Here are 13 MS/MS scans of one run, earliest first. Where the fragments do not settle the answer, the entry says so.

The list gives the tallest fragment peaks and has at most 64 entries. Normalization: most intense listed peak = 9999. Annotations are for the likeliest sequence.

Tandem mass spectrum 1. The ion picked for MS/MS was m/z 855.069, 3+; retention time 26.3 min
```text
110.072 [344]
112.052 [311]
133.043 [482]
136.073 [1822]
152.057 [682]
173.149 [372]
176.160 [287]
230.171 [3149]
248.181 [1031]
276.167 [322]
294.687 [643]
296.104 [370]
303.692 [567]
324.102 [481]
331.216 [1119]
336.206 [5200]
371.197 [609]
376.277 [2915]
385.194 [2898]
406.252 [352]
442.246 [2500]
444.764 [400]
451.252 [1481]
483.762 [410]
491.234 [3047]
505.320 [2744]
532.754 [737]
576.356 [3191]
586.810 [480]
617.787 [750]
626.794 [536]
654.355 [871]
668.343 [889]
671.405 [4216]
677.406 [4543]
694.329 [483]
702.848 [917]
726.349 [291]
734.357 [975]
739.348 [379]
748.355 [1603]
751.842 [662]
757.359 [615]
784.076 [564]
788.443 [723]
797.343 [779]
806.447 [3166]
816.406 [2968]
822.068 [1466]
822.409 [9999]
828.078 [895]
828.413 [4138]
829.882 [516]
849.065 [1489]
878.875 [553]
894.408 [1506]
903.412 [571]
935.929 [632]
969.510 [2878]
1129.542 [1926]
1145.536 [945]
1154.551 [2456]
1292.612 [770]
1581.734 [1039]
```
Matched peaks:
376.277 y(1)
505.320 y(2)
576.356 y(3)
677.406 y(4)
806.447 y(5)
969.510 y(6)
331.216 b(1)
294.687 b(3)²⁺
385.194 b(4)²⁺
491.234 b(6)²⁺
788.443 y(5)-H2O
671.405 b(4)-H3PO4
336.206 b(4)-H3PO4²⁺
442.246 b(6)-H3PO4²⁺
532.754 b(7)-H2O²⁺
586.810 b(9)-H3PO4²⁺
626.794 b(9)-H2O²⁺
668.343 b(10)-H3PO4²⁺
822.409 precursor-H3PO4³⁺
849.065 precursor-H2O³⁺
230.171 whole tag
Likeliest peptide: [+229.1629]-TTRT[+79.9663]PDTSTYC[+58.0055]YETAEK[+229.1629]
P(correct): 90%

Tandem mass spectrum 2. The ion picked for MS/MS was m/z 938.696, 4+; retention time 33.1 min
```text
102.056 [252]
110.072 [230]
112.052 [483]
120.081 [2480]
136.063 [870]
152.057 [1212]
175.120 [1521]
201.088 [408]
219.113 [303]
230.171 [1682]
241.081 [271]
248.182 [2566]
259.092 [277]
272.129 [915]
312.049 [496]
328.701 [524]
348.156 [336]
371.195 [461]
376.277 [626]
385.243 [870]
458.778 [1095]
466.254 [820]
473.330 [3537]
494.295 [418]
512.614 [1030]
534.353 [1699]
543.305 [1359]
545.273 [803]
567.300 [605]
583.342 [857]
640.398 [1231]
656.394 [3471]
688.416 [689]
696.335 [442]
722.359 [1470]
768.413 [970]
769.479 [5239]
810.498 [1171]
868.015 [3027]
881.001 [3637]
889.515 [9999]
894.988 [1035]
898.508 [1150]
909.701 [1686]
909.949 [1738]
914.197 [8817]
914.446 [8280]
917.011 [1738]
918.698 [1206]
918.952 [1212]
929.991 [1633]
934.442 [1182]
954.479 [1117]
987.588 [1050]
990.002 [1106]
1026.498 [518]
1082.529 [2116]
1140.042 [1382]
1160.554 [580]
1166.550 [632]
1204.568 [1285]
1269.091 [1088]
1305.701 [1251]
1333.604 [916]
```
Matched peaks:
175.120 y(1)
466.254 y(4)
567.300 y(5)
545.273 y(11)³⁺
543.305 b(3)
656.394 b(4)
769.479 b(5)
987.588 b(7)
768.413 y(11)-H3PO4²⁺
954.479 y(15)-H3PO4²⁺
990.002 y(16)-H3PO4²⁺
914.197 precursor-H3PO4⁴⁺
934.442 precursor-NH3⁴⁺
348.156 int FAE
102.056 Imm-E
110.072 Imm-H
120.081 Imm-F
230.171 whole tag
914.446 precursor-H3PO4⁴⁺ iso1
Likeliest peptide: (+229.16)-QNALLFAEEEDGEAGAEDK(+229.16)RS(+79.97)QEETPGHR
P(correct): 90%

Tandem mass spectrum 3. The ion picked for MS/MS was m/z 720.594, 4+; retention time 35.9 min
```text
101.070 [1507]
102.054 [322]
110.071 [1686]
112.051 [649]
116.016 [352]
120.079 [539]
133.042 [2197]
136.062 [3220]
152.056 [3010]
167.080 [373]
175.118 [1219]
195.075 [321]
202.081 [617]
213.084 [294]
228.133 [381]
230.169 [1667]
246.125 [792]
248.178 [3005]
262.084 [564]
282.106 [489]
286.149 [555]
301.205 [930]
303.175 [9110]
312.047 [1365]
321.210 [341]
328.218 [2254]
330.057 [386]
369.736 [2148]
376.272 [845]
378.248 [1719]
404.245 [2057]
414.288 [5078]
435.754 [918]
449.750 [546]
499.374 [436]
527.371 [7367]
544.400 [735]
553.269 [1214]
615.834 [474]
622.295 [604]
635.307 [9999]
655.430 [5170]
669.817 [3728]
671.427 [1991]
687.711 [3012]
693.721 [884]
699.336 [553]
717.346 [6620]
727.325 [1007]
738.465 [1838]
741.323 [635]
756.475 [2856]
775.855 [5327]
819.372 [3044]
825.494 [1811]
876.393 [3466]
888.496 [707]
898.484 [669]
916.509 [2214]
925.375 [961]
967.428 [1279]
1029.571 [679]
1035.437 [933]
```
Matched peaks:
175.118 y(1)
303.175 y(2)
717.346 y(6)
635.307 y(11)²⁺
925.375 y(16)²⁺
301.205 b(1)
414.288 b(2)
527.371 b(3)
655.430 b(4)
756.475 b(5)
286.149 y(2)-NH3
699.336 y(6)-H2O
669.817 y(12)-H3PO4²⁺
727.325 y(13)-H3PO4²⁺
775.855 y(14)-H3PO4²⁺
819.372 y(15)-H3PO4²⁺
876.393 y(16)-H3PO4²⁺
738.465 b(5)-H2O
499.374 a(3)
202.081 int NS
213.084 int PD
228.133 int LN
553.269 int PPRSD
101.070 Imm-Q
230.169 whole tag
Likeliest peptide: [+229.1629]-ALIQTC[+58.0055]LNSPDS[+79.9663]PPRSDPTTDQR
P(correct): 90%

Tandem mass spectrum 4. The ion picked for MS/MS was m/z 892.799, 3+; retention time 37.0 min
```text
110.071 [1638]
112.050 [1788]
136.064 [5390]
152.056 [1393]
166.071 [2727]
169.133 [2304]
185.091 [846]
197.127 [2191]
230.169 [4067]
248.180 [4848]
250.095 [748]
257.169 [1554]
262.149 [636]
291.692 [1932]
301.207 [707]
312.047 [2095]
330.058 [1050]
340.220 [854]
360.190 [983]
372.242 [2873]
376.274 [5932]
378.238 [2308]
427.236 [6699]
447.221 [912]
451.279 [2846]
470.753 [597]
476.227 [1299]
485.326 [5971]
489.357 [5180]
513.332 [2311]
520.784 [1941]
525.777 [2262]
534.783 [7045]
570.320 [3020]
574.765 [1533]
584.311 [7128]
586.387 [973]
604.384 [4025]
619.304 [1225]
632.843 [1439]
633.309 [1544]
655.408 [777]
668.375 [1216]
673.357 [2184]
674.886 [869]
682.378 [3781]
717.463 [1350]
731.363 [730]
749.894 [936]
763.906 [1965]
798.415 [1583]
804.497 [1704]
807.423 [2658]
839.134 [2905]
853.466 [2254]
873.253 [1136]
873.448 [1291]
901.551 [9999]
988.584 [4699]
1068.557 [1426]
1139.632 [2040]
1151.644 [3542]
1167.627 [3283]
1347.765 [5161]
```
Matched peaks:
376.274 y(1)
489.357 y(2)
604.384 y(3)
717.463 y(4)
804.497 y(5)
901.551 y(6)
451.279 y(6)²⁺
988.584 y(7)
1151.644 y(8)
1347.765 y(10)
586.387 b(3)
655.408 b(4)-H2O
360.190 int PVY
447.221 int PVYS
230.169 whole tag
Likeliest peptide: (+229.16)-RSLSM(+15.99)DS(+79.97)QVPVYSPSIDLK(+229.16)
P(correct): 75%
Close rivals: (+229.16)-RSLS(+79.97)M(+15.99)DSQVPVYSPSIDLK(+229.16) - 20%
Too few site-determining ions to place the modification firmly.

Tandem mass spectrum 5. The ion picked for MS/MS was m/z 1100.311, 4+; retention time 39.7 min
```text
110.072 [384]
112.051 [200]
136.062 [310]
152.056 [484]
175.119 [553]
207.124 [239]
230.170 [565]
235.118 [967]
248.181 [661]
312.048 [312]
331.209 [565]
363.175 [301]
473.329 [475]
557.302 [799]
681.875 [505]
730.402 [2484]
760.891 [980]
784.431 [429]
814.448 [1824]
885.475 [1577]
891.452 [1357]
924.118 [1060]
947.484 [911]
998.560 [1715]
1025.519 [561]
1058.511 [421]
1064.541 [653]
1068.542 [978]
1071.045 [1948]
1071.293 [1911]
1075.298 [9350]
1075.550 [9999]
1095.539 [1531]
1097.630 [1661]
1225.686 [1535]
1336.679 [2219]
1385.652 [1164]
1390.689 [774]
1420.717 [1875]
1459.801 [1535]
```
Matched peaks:
175.119 y(1)
331.209 y(3)
557.302 y(5)
784.431 y(7)
885.475 y(8)
998.560 y(9)
1097.630 y(10)
1225.686 y(11)
681.875 y(12)²⁺
1459.801 y(13)
730.402 y(13)²⁺
814.448 y(15)²⁺
363.175 int PHQ
110.072 Imm-H
230.170 whole tag
Likeliest peptide: [+229.1629]-SSTS[+79.9663]PC[+58.0055]GTSK[+229.1629]SPNREWEVLQPAPHQVITNLPEGVR
P(correct): 40%
Close rivals: [+229.1629]-S[+79.9663]STSPC[+58.0055]GTSK[+229.1629]SPNREWEVLQPAPHQVITNLPEGVR - 15%; [+229.1629]-SSTSPC[+58.0055]GTSK[+229.1629]S[+79.9663]PNREWEVLQPAPHQVITNLPEGVR - 10%; [+229.1629]-SS[+79.9663]TSPC[+58.0055]GTSK[+229.1629]SPNREWEVLQPAPHQVITNLPEGVR - 10%
Too few site-determining ions to place the modification firmly.

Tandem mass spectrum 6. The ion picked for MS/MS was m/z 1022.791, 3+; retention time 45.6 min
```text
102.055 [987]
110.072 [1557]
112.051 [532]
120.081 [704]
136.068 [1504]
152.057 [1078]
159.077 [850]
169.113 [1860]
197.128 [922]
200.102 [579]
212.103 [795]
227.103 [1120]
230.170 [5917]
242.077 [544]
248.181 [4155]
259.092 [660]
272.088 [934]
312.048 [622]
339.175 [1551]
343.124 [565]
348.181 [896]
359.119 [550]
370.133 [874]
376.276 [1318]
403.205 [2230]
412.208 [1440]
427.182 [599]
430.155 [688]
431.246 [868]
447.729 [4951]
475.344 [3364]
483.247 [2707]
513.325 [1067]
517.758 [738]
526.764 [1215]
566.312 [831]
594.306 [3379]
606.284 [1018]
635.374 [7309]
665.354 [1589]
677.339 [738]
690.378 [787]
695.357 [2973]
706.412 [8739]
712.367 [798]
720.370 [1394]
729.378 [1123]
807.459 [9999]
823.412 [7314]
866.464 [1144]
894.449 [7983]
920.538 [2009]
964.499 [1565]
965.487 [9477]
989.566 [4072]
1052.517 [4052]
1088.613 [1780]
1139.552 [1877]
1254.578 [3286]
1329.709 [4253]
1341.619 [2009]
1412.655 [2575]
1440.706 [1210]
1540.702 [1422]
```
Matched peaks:
475.344 y(2)
431.246 b(3)
594.306 b(4)
695.357 b(5)
823.412 b(6)
894.449 b(7)
965.487 b(8)
1052.517 b(9)
1139.552 b(10)
1254.578 b(11)
1341.619 b(12)
1412.655 b(13)
1540.702 b(14)
690.378 y(4)-NH3
677.339 b(5)-H2O
566.312 a(4)
230.170 whole tag
Likeliest peptide: [+229.1629]-GGSYTQAASSDSAQGSDVS[+79.9663]LT[+79.9663]AC[+58.0055]K[+229.1629]V
P(correct): 50%
Close rivals: [+229.1629]-GGSYTQAASSDSAQGS[+79.9663]DVS[+79.9663]LTAC[+58.0055]K[+229.1629]V - 20%; [+229.1629]-GGSYTQAASSDSAQGS[+79.9663]DVSLT[+79.9663]AC[+58.0055]K[+229.1629]V - 15%
Too few site-determining ions to place the modification firmly.

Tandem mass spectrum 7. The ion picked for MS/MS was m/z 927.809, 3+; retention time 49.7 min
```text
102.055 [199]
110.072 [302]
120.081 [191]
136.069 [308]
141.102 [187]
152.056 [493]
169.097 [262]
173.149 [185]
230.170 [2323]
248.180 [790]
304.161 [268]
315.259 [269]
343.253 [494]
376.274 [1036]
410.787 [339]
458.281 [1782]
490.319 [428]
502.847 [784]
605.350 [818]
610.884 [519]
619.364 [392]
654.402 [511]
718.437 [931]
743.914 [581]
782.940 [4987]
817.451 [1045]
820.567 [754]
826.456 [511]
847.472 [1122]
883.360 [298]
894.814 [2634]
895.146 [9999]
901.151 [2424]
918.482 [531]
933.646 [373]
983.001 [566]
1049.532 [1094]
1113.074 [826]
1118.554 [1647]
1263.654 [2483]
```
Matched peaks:
376.274 y(1)
820.567 y(3)
410.787 y(3)²⁺
933.646 y(4)
502.847 y(5)²⁺
610.884 y(7)²⁺
654.402 y(8)²⁺
343.253 b(1)
458.281 b(2)
605.350 b(3)
718.437 b(4)
847.472 b(5)
1049.532 b(7)
1118.554 b(8)-H3PO4
315.259 a(1)
895.146 precursor-H3PO4³⁺
102.055 Imm-E
120.081 Imm-F
230.170 whole tag
Likeliest peptide: [+229.1629]-LDFIESDS[+79.9663]PC[+58.0055]SSEALSK[+229.1629]K[+229.1629]
P(correct): 85%

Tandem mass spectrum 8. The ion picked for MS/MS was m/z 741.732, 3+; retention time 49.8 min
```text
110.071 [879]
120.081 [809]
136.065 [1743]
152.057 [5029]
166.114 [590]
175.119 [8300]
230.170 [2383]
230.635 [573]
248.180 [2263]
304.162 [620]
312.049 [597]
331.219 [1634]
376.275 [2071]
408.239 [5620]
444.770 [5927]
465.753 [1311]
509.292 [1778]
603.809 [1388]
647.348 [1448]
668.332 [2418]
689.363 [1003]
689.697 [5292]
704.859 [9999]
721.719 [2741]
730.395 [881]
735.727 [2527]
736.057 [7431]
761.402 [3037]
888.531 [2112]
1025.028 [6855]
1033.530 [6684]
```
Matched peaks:
175.119 y(1)
331.219 y(2)
166.114 y(2)²⁺
230.635 y(3)²⁺
408.239 y(6)²⁺
465.753 y(7)²⁺
603.809 y(9)²⁺
668.332 y(10)²⁺
888.531 b(3)
444.770 b(3)²⁺
509.292 b(4)²⁺
647.348 b(6)²⁺
704.859 b(7)²⁺
761.402 b(8)²⁺
1025.028 b(12)²⁺
735.727 precursor-H2O³⁺
736.057 precursor-NH3³⁺
120.081 Imm-F
230.170 whole tag
Likeliest peptide: (+229.16)-K(+229.16)WDEFEDILEERR
P(correct): 99%

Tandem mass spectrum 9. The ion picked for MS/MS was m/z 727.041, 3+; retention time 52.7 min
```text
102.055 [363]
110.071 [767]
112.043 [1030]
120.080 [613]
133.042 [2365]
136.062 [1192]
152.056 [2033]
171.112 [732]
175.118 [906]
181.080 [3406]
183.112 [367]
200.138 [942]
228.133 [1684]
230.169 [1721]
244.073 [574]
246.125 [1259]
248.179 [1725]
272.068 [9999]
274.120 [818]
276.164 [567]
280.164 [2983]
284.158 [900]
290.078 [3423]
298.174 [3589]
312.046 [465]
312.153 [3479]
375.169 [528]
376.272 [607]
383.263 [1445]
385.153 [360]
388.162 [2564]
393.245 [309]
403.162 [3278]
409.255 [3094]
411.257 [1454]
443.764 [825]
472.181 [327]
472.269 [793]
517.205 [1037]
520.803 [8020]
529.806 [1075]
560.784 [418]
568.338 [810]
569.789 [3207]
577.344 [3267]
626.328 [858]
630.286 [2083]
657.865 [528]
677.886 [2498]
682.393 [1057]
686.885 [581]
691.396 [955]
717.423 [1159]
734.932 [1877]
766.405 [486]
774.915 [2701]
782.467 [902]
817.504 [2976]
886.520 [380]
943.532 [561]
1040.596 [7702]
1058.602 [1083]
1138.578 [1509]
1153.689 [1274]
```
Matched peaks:
175.118 y(1)
276.164 y(2)
817.504 y(5)
409.255 y(5)²⁺
569.789 y(8)²⁺
626.328 y(9)²⁺
774.915 y(12)²⁺
1138.578 b(10)
886.520 y(6)-H3PO4
443.764 y(6)-H3PO4²⁺
1040.596 y(8)-H3PO4
520.803 y(8)-H3PO4²⁺
560.784 y(8)-H2O²⁺
1153.689 y(9)-H3PO4
577.344 y(9)-H3PO4²⁺
766.405 y(12)-NH3²⁺
782.467 y(13)-H3PO4²⁺
102.055 a(1)
280.164 int PTV-H2O
298.174 int PTV
411.257 int LPTV
230.169 whole tag
Likeliest peptide: [+42.0106]-SC[+58.0055]INLPTVLPGS[+79.9663]PSK[+229.1629]TR
P(correct): 90%

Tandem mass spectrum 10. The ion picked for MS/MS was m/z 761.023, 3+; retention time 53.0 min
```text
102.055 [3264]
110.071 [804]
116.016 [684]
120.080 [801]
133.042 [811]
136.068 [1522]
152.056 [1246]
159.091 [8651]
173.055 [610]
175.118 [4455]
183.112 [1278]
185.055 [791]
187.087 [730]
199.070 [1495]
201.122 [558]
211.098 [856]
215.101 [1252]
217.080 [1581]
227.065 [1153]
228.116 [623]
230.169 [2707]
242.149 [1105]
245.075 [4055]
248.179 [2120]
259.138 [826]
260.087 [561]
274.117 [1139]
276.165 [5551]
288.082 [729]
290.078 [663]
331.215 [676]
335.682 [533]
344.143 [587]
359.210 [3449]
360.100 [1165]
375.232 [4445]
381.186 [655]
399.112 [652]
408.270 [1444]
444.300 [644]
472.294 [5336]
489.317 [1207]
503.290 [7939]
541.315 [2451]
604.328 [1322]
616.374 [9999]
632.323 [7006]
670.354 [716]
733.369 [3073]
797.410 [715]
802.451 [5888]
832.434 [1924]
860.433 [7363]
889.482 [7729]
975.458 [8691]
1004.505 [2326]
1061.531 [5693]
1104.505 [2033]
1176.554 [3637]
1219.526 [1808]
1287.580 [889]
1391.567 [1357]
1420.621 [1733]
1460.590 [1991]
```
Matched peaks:
175.118 y(1)
276.165 y(2)
375.232 y(3)
503.290 y(4)
616.374 y(5)
802.451 y(6)
889.482 y(7)
1004.505 y(8)
1061.531 y(9)
1176.554 y(10)
1420.621 y(12)
359.210 b(1)
472.294 b(2)
259.138 y(2)-NH3
1287.580 y(11)-H2O
331.215 a(1)
444.300 a(2)
173.055 int DG
183.112 int VT-H2O
201.122 int VT
215.101 int VD
217.080 int DE-CO
227.065 int DE-H2O
242.149 int LQ
245.075 int DE
260.087 int GDS
274.117 int SW
288.082 int DGD
344.143 int EVD
360.100 int DED
102.055 Imm-E
159.091 Imm-W
230.169 whole tag
Likeliest peptide: [+229.1629]-ELC[+58.0055]EVDEDGDSWLQVTR
P(correct): 90%

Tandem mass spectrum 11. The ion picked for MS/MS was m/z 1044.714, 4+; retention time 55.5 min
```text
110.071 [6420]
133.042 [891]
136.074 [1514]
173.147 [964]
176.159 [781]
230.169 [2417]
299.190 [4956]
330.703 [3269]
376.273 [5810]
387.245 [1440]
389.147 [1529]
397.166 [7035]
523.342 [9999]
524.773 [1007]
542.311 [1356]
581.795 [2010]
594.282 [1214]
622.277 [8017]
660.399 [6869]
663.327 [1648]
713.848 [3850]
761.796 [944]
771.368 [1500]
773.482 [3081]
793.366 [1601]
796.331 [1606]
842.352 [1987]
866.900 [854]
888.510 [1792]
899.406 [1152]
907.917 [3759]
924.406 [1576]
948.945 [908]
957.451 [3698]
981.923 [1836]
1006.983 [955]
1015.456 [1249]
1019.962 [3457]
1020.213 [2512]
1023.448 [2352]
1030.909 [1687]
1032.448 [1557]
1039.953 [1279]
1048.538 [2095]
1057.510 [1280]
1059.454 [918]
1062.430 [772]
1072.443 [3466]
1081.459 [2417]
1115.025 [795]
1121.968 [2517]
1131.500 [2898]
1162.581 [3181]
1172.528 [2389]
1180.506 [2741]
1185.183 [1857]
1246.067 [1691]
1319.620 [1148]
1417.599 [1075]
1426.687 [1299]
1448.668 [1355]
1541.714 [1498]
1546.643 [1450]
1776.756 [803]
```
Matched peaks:
376.273 y(1)
523.342 y(2)
660.399 y(3)
330.703 y(3)²⁺
773.482 y(4)
387.245 y(4)²⁺
888.510 y(5)
397.166 b(1)
622.277 b(3)
1417.599 b(10)
1546.643 b(11)
842.352 b(12)²⁺
1030.909 b(15)²⁺
1180.506 b(18)²⁺
1319.620 b(10)-H3PO4
1448.668 b(11)-H3PO4
793.366 b(12)-H3PO4²⁺
866.900 b(13)-H3PO4²⁺
924.406 b(14)-H3PO4²⁺
981.923 b(15)-H3PO4²⁺
1032.448 b(16)-H3PO4²⁺
1121.968 b(17)-H2O²⁺
594.282 a(3)
1020.213 precursor-H3PO4⁴⁺
110.071 Imm-H
136.074 Imm-Y
230.169 whole tag
Likeliest peptide: [+229.1629]-S[+79.9663]PQPPVEEEDEHFDDTVVC[+58.0055]LDTYNC[+58.0055]DLHFK[+229.1629]
P(correct): 90%

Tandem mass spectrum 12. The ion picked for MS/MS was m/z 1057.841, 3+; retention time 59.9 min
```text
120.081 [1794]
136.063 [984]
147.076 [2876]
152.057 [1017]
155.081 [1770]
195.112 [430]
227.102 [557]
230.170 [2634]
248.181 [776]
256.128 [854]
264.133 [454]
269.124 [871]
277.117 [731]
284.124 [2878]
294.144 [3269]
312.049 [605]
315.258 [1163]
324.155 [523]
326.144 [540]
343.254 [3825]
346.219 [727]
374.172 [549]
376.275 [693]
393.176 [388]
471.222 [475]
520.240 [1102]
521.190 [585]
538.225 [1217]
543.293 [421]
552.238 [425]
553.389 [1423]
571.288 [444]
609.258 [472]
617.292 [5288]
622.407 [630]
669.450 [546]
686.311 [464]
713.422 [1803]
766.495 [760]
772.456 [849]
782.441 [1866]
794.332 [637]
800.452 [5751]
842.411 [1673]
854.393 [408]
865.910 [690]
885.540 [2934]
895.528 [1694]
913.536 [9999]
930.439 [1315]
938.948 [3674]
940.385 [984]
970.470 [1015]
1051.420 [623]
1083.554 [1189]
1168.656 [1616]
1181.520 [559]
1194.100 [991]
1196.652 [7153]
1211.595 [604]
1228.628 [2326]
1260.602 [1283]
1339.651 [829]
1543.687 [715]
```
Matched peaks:
147.076 y(1)
294.144 y(2)
520.240 y(4)
617.292 y(5)
940.385 y(7)
343.254 b(1)
553.389 b(3)
277.117 y(2)-NH3
686.311 y(6)-H3PO4
842.411 y(7)-H3PO4
970.470 y(8)-H3PO4
1051.420 y(8)-NH3
1083.554 y(9)-H3PO4
938.948 y(17)-H3PO4²⁺
315.258 a(1)
269.124 int PGN
284.124 int PGE
324.155 int PPE
326.144 int PGNG
374.172 int PEF
471.222 int PPEF
538.225 int PGNGPD
552.238 int PGEPGN
120.081 Imm-F
230.170 whole tag
Likeliest peptide: [+229.1629]-LPLC[+58.0055]SLPGEPGNGPDQQLQRS[+79.9663]PPEFQ
P(correct): 90%

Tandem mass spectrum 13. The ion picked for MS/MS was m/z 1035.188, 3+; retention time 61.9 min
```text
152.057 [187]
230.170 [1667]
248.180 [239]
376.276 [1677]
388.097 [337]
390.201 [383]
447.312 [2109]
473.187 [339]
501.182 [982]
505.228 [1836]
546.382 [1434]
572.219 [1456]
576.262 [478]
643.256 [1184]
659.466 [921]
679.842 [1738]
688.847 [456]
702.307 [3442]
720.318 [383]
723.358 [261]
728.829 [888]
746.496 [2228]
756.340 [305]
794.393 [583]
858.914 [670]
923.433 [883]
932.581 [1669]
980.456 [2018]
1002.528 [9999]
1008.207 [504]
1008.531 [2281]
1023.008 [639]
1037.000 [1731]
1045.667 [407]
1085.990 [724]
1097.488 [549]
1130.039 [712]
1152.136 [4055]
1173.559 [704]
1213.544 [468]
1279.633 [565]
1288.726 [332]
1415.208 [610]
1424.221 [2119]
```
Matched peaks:
376.276 y(1)
447.312 y(2)
546.382 y(3)
659.466 y(4)
746.496 y(5)
932.581 y(6)
1045.667 y(7)
1152.136 y(17)²⁺
720.318 b(9)-H2O²⁺
1002.528 precursor-H3PO4³⁺
230.170 whole tag
Likeliest peptide: [+229.1629]-C[+58.0055]DAGS[+79.9663]PSK[+229.1629]DSAAEENLWSLVAK[+229.1629]
P(correct): 85%

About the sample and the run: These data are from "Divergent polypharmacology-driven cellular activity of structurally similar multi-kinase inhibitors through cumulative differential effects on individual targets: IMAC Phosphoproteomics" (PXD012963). Sample origin: Homo sapiens. The study compares two structurally related multi-kinase inhibitors, foretinib and cabozantinib, in lung cancer cells to explain their different anticancer activity. This dataset holds IMAC phosphoproteomics of H1155 cells treated with either drug or DMSO in duplicate, with all six samples combined in one TMT 6-plex pool and split into fractions. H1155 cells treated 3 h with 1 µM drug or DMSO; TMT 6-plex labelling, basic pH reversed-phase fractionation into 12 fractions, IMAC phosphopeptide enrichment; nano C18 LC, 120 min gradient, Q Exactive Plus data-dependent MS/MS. The sample: strain: NCI-H1155; material: cells; health: lung cancer cell line; dose: 1 µM; time: 3 h; extract: IMAC phosphopeptide enrichment; tmt channels: DMSO vehicle, foretinib, cabozantinib (duplicates each). Proteins were subjected to digestion with trypsin.